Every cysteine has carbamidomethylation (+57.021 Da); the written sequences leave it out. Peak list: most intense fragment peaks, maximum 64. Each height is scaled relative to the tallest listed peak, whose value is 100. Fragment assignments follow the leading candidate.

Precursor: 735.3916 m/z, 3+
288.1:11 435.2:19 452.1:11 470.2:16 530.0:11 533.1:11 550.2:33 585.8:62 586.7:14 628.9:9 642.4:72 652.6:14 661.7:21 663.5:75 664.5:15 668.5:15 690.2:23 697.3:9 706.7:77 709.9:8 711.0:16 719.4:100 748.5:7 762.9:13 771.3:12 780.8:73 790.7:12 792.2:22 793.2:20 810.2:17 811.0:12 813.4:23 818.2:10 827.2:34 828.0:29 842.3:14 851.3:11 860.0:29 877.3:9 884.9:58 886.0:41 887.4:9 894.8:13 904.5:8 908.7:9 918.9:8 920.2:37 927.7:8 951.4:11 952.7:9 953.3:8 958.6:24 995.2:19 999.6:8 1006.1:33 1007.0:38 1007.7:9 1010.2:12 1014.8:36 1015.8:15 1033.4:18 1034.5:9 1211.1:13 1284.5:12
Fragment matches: 706.7 b13^2, 663.5 y5, 780.8 y13^2, 642.4 b12^2, 585.8 b11^2, 884.9 b16^2, 920.2 y7, 1014.8 b18^2, 827.2 b15^2, 550.2 y4, 1006.1 b18-H2O^2, 958.6 b17^2, 792.2 y6, 435.2 y3, 1033.4 y8, 664.5 y5+i, 771.3 b14^2 or y13-H2O^2, 288.1 y2, 533.1 y4-NH3, 697.3 b13-H2O^2, 1034.5 y8+i, 927.7 y16-H2O^2
Proposed peptide: KSDLEANVEALIQEIDFLR via the M+1 peak, fairly confident, 90%
PTMs: none
Molecular formula: C97H159N25O33
Calculated mass: 2202.1532 Da
Intensity explained: 51%
Bond coverage: 9 of 18
Order not shown by the fragments: K1-A6, N7-L11

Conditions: Digestion of the proteins employed trypsin. Fragmentation was done with CID. Fragments were measured at unit resolution, so match them within 0.5 m/z.